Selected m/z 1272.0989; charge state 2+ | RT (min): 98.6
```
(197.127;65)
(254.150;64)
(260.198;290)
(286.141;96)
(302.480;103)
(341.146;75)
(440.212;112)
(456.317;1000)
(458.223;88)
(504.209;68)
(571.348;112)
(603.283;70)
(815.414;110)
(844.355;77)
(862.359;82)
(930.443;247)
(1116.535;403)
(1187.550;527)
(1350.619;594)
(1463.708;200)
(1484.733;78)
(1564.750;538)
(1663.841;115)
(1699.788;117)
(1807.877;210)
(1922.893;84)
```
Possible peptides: {"ATVDAYDGSVTLYAWDDEDPVLK": "very strong"}
Chemical formula: C114H167N25O41 | Theoretical neutral mass: 2542.1751 Da | Measured neutral mass: 2542.183 Da | Order not fixed by the main ion series: A1-A5, G8-S9, D17-E18, P20-V21, L22-K23
Peaks accounted for: {"260.198": "y2", "456.317": "y4", "571.348": "y5", "815.414": "y7", "930.443": "y8", "1116.535": "y9", "1187.550": "y10", "1350.619": "y11", "1463.708": "y12", "1564.750": "y13", "1663.841": "y14", "1807.877": "y16", "1922.893": "y17", "458.223": "b5", "254.150": "b3-18", "440.212": "b5-18", "603.283": "b6-18", "862.359": "b9-18", "197.127": "internal PV", "286.141": "internal VDA"}

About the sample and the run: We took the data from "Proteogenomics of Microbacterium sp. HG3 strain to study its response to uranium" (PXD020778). Species: Microbacterium sp. Experimental condition: strain: HG3. For digestion, trypsin was used. Spectra were acquired on Q Exactive HF.